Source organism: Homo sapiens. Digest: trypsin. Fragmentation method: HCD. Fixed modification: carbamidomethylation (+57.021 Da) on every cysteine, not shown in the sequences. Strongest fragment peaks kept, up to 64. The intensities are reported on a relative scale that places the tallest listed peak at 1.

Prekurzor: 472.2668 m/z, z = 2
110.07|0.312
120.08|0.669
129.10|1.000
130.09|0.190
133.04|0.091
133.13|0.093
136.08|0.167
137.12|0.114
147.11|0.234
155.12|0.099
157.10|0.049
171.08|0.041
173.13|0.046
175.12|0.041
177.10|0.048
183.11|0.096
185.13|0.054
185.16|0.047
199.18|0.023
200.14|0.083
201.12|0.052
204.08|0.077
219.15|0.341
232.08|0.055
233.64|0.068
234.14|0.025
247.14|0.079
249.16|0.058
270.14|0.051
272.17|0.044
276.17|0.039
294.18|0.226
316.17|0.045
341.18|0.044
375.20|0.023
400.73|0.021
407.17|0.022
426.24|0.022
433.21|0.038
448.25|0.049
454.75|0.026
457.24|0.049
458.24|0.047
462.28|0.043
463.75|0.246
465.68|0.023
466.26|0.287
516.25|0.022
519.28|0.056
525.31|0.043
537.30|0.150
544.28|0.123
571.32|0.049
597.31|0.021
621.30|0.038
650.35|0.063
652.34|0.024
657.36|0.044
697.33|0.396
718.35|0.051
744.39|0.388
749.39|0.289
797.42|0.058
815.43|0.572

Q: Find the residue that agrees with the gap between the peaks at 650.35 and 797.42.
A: The gap is 147.07, which matches phenylalanine (F), residue mass 147.07.

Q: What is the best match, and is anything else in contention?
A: KASISYFK (confidence 0.99)

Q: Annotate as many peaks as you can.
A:
- 147.11: y1
- 294.18: y2
- 457.24: y3
- 544.28: y4
- 657.36: y5
- 744.39: y6
- 815.43: y7
- 200.14: b2
- 650.35: b6
- 797.42: b7
- 129.10: y1-18
- 130.09: y1-17
- 276.17: y2-18
- 183.11: b2-17
- 270.14: b3-17
- 463.75: precursor-17(2+)
- 173.13: internal-SI-28
- 201.12: internal-SI
- 120.08: F immonium
- 136.08: Y immonium

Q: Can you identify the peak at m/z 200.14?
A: Ion: b2. m/z: 200.14. Corresponds to the first 2 residues (KA), charge 1+.

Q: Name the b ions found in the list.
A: b2, b6 and b7.